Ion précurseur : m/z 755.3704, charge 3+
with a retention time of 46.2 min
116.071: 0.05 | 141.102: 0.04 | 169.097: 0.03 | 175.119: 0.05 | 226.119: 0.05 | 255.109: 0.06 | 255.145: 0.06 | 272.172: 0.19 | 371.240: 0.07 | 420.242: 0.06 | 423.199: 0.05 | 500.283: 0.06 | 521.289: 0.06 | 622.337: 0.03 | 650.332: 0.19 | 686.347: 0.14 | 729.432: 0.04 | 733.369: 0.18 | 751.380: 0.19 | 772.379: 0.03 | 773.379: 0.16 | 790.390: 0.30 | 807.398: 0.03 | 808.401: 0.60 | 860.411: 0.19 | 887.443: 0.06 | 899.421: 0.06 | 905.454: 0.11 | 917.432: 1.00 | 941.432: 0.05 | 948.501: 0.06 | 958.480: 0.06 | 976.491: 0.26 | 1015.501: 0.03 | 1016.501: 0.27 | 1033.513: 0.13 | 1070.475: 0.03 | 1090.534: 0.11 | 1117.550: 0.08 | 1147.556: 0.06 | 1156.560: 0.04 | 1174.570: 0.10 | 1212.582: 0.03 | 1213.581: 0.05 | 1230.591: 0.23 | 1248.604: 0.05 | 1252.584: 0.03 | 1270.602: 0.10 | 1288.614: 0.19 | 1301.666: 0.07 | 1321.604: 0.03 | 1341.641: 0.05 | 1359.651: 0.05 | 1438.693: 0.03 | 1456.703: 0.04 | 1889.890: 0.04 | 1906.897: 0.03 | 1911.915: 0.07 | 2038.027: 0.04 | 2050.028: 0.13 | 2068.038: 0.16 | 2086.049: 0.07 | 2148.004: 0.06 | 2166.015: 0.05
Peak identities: 175.119 = y1; 272.172 = y2; 371.240 = y3; 500.283 = y4; 686.347 = y6; 773.379 = y7; 860.411 = y8; 917.432 = y9; 1016.501 = y10; 1117.550 = y11; 1174.570 = y12; 1288.614 = y14; 1359.651 = y15; 1456.703 = y16; 420.242 = b1; 521.289 = b2; 650.332 = b3; 751.380 = b4; 808.401 = b5; 905.454 = b6; 976.491 = b7; 1033.513 = b8; 1090.534 = b9; 1147.556 = b10; 1248.604 = b11; 255.145 = y2-NH3; 899.421 = y9-H2O; 1156.560 = y12-H2O; 1213.581 = y13-H2O; 1270.602 = y14-H2O; 1341.641 = y15-H2O; 1438.693 = y16-H2O; 733.369 = b4-H2O; 790.390 = b5-H2O; 887.443 = b6-H2O; 958.480 = b7-H2O; 1015.501 = b8-H2O; 1230.591 = b11-H2O; 622.337 = a3; 948.501 = a7; 141.102 = internal PA-CO; 169.097 = internal PA; 226.119 = internal GPA
Match: (+304.21)-DTETGPAGGGTVGSSGEEVPR, probability 0.99
Modified residues: a TMTpro tag on the N-terminus; Formula: C86[13C]7H151N25[15N]2O38; Cleavages seen: 19 of 20; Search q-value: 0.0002; Observed mass: 2263.089 Da; Residues whose order the peaks leave open: G16-E17

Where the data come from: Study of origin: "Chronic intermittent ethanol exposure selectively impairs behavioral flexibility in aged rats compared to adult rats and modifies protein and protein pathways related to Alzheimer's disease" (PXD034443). The sample was sourced from Rattus norvegicus. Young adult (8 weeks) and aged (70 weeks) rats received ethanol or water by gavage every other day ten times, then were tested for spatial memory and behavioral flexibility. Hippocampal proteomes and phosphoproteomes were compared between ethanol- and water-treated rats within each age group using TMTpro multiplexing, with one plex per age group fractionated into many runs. The protease here was trypsin. Run on Q Exactive HF.